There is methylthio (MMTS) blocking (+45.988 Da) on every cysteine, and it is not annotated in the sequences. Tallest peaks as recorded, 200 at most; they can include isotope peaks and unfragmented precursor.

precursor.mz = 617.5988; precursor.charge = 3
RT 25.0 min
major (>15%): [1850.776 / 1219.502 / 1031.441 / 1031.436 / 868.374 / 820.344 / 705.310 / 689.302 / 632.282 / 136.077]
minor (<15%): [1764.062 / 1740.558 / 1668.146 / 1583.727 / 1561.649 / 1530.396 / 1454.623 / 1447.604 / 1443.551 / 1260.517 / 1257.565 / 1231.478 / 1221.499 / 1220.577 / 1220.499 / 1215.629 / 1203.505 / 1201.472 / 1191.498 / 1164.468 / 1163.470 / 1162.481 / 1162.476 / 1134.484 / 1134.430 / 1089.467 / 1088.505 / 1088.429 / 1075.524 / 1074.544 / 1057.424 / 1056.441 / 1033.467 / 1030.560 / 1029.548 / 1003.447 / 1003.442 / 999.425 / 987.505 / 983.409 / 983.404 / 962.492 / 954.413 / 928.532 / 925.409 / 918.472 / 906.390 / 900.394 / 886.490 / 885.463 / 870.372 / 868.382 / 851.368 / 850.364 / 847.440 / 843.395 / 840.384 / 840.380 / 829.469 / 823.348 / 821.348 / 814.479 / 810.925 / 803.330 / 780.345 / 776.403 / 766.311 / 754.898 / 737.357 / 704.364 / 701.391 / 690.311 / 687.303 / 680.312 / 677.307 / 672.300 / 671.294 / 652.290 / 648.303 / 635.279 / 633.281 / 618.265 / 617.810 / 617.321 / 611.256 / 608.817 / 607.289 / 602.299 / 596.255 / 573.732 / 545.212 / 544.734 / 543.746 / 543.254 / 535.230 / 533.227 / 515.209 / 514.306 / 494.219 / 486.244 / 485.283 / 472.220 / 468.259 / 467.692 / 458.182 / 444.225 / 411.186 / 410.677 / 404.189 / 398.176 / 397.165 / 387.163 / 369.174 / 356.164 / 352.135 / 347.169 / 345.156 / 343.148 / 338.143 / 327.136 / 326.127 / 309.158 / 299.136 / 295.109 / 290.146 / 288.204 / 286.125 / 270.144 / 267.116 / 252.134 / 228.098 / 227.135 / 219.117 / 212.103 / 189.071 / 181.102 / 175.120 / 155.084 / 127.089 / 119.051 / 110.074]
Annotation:
* 175.12 = y(1) +R
* 290.15 = y(2) +D
* 347.17 = y(3) +G
* 404.19 = y(4) +G
* 535.23 = y(5) +M
* 632.28 = y(6) +P
* 689.30 = y(7) +G
* 345.16 = y(7)++
* 820.34 = y(8) +M
* 410.68 = y(8)++
* 983.41 = y(9) +Y
* 1203.51 = y(11) +GY
* 1260.52 = y(12) +G
* 1454.62 = y(14) +PP
* 189.07 = b(2) +MG
* 326.13 = b(3) +H
* 397.17 = b(4) +A
* 494.22 = b(5) +P
* 705.31 = b(8) +PGG
* 868.37 = b(9) +Y
* 1031.44 = b(10) +Y
* 1162.48 = b(11) +M
* 1219.50 = b(12) +G
* 1447.60 = b(14) +PM
* 1561.65 = b(16) +GG
* 387.16 = y(4)-NH3
* 671.29 = y(7)-H2O
* 823.35 = y(16)-NH3++
* 687.30 = b(8)-H2O
* 850.36 = b(9)-H2O
* 369.17 = a(4)
* 840.38 = a(9)
* 1003.45 = a(10)
* 1134.48 = a(11)
* 1191.50 = a(12)
* 1850.78 = parent
* 127.09 = int(PG-CO)
* 155.08 = int(PG)
* 212.10 = int(PGG)
* 252.13 = int(PPG)
* 267.12 = int(YM-CO)
* 286.13 = int(MGP)
* 295.11 = int(YM)
* 299.14 = int(YY-CO)
* 309.16 = int(PPGG)
* 327.14 = int(YY)
* 343.15 = int(GPMG)
* 352.14 = int(YMG)
* 458.18 = int(YYM)
* 472.22 = int(PPGGY)
* 635.28 = int(PPGGYY)
* 136.08 = imm(Y)
* 411.19 = y(8)++ iso1
* 633.28 = y(6) iso1
* 672.30 = y(7)-H2O iso1
* 690.31 = y(7) iso1
* 821.35 = y(8) iso1
* 851.37 = b(9)-H2O iso1
* 1163.47 = b(11) iso1
* 1164.47 = b(11) iso2
* 1220.50 = b(12) iso1
* 1221.50 = b(12) iso2
Suggested sequence: MGHAPPGGYYMGPMGGDR
Est. probability: 0.99
Modifications: none
Formula: C79H115N23O23S3
Theoretical neutral mass: 1849.7698 Da
Intensity explained: 74%
Taxon: Trypanosoma brucei
Neutral mass: 1849.775 Da
Residues whose order the peaks leave open: M1-G2

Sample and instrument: Organism(s): Trypanosoma brucei. Experimental condition: genotype: PIH1D1 RNAi knockdown. Digested with trypsin. What were the spectra measured on? TripleTOF 5600.